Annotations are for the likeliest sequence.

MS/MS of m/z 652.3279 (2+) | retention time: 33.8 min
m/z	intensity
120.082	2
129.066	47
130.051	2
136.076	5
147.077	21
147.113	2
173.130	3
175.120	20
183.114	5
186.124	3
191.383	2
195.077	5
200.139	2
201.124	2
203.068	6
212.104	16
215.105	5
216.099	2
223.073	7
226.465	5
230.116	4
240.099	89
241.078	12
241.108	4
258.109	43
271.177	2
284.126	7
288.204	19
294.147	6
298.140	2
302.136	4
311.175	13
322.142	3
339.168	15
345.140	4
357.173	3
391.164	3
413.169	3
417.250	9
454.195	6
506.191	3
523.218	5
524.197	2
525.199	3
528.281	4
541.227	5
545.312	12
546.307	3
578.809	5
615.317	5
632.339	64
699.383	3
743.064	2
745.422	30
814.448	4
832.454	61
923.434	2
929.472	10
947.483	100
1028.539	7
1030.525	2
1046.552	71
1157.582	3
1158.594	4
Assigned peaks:
173.130 → int(SL-28)
175.120 → y1
183.114 → int(SL-18)
201.124 → int(SL)
203.068 → int(DS)
215.105 → int(VD)
216.099 → int(SQ)
230.116 → a2
240.099 → b2-18
258.109 → b2
271.177 → y2-17
284.126 → int(VDS-18)
288.204 → y2
302.136 → int(VDS)
339.168 → b3-18
345.140 → int(SQE)
417.250 → y3
454.195 → b4-18
528.281 → y4-17
541.227 → b5-18
545.312 → y4
578.809 → y10-18^2
615.317 → y5-17
632.339 → y5
745.422 → y6
814.448 → y7-18
832.454 → y7
929.472 → y8-18
947.483 → y8
1028.539 → y9-18
1046.552 → y9
1157.582 → y10-17
1158.594 → y10-17+i
Candidate peptides:
- EQVDSLSQELR, 99%
Formula: C53H90N16O22 | Monoisotopic mass: 1302.6416 Da | Precursor error: -0.2 ppm | Bonds covered: 9 of 10 | Residues whose order the peaks leave open: E1-Q2

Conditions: For digestion, trypsin was used. Peptides were fragmented with HCD.